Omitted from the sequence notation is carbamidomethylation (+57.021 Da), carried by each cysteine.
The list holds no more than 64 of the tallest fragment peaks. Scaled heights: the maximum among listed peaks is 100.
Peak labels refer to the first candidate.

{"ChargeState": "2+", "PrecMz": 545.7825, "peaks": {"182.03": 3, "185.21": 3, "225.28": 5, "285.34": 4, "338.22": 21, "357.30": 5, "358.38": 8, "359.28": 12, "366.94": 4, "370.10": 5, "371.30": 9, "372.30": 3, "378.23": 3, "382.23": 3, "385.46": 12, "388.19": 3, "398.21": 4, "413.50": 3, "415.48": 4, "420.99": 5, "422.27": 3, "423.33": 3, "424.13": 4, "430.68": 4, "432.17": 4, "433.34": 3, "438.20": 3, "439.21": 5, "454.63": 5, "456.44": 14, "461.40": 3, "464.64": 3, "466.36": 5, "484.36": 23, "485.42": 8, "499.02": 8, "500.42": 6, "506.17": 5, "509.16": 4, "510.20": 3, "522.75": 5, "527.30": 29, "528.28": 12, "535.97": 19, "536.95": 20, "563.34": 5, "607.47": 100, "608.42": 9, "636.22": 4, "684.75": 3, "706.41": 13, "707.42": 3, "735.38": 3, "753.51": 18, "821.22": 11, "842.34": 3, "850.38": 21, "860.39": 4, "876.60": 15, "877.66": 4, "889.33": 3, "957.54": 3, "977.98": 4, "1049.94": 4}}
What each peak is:
ion	m/z
y2+	338.22
a4+	357.30
b4+	385.46
a5+	456.44
b5-H2O+	466.36
b5+	484.36
b5+ iso1	485.42
precursor-H2O++	536.95
b6-H2O+	563.34
y5+	607.47
y5+ iso1	608.42
y6+	706.41
y6+ iso1	707.42
b8-H2O+	735.38
b8+	753.51
y7+	821.22
ID: IGVDVPGDYR - 0.99
Modified residues: none | Monoisotopic mass: 1089.5455 Da | Error: +4.6 ppm | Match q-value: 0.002 | Protein: 1,4-alpha-glucan-branching enzyme (M408DRAFT_77107, A0A0C3AGF4) | Residues: 623-632

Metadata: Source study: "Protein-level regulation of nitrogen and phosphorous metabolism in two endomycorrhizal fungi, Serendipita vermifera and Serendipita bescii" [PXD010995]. The sample analysed here came from Serendipita vermifera MAFF 305830. Recorded for this sample: method: 2D LC-MS/MS, LTQ Orbitrap. Protein digestion was performed with trypsin. Fragment tolerance: 0.5 m/z.